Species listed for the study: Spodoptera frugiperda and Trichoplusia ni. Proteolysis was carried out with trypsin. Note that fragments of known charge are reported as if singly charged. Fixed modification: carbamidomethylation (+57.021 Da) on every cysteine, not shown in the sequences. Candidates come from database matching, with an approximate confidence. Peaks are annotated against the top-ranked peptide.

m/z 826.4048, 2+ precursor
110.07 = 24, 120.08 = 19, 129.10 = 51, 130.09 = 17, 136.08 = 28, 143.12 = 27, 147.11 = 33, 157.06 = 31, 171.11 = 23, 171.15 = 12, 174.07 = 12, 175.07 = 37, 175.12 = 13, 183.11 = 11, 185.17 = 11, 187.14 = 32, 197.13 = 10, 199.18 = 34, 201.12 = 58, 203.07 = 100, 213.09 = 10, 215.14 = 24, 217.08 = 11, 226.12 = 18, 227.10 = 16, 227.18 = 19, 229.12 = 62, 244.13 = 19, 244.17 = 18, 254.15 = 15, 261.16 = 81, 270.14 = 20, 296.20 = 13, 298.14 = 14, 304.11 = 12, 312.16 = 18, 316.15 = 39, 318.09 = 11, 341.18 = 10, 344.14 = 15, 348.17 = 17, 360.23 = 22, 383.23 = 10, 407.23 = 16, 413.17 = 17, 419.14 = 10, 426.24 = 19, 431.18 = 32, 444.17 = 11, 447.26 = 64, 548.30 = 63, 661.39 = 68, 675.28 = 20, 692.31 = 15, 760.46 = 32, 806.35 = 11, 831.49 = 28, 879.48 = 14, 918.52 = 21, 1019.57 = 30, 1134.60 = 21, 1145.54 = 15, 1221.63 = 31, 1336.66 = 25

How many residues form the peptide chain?
Residue count: 16.

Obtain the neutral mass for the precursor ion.
Neutral mass: 1650.795 Da; formula: (m/z − 1.00728) × 2.

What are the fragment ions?
  147.11 y1
  261.16 y2
  360.23 y3
  447.26 y4
  548.30 y5
  661.39 y6
  760.46 y7
  831.49 y8
  918.52 y9
  1019.57 y10
  1134.60 y11
  1221.63 y12
  1336.66 y13
  203.07 b2
  316.15 b3
  431.18 b4
  129.10 y1-H2O
  130.09 y1-NH3
  244.13 y2-NH3
  298.14 b3-H2O
  413.17 b4-H2O
  175.07 a2
  143.12 int(AV-CO)
  171.11 int(AV)
  187.14 int(LT-CO)
  197.13 int(LT-H2O)
  201.12 int(DL-CO)
  215.14 int(LT)
  217.08 int(DT)
  229.12 int(DL)
  304.11 int(SDT)
  318.09 int(DSD)
  344.14 int(DLD)
  419.14 int(DSDT)

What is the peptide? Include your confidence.
SDLDSDTSAVLTSVNK
P(correct): 99%

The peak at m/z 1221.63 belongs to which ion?
At m/z 1221.63 the ion is y12, which denotes the last 12 residues (SDTSAVLTSVNK), charge 1+.